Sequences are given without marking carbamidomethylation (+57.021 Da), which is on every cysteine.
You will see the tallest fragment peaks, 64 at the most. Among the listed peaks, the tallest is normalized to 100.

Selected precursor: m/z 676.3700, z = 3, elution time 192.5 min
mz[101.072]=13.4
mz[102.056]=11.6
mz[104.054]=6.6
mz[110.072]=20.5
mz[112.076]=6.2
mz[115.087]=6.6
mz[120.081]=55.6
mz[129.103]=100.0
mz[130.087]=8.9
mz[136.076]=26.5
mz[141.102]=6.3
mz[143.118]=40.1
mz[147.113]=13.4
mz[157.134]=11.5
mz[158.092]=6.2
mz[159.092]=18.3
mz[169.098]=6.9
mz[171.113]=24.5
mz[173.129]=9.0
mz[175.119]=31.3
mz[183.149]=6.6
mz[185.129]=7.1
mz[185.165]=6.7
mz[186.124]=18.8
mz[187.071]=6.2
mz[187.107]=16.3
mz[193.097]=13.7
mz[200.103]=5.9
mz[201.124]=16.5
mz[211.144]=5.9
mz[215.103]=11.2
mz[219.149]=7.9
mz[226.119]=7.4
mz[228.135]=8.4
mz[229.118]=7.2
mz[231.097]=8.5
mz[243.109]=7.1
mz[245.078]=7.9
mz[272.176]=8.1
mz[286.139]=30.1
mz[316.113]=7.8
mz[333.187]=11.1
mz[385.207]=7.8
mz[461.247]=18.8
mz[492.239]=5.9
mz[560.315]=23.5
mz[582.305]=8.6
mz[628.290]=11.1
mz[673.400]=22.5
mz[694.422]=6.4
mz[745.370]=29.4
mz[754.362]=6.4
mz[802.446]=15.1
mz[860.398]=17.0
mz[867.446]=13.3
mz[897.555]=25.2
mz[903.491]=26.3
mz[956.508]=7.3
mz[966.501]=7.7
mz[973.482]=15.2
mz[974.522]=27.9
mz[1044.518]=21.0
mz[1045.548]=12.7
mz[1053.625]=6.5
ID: KGIWLEAGKALDYYMLR
Confidence: good
Elemental formula: C95H147N23O24S
Calculated monoisotopic mass: 2026.0710 Da
Mass error: +8.5 ppm
Share of listed intensity explained: 23%
Bonds covered: 7 of 16
Organism: Homo sapiens
Neutral mass: 2026.088 Da
Identified fragments: 102.06: imm(E) | 104.05: imm(M) | 136.08: imm(Y) | 141.10: b3-H2O²⁺ | 158.09: y1-NH3 | 159.09: imm(W) | 169.10: b2-NH3 | 175.12: y1 | 186.12: b2 | 582.31: y4 | 745.37: y5 | 860.40: y6 | 973.48: y7 | 1044.52: y8

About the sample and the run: Organism(s): Homo sapiens. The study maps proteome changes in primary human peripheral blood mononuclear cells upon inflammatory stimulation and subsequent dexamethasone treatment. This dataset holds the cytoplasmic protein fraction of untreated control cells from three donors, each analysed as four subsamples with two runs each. The sample: material: peripheral blood mononuclear cells; treatment: untreated control; extract: cytoplasmic proteins; method: LC-MS/MS, Q Exactive. enzyme=trypsin. Fragmentation was done with HCD.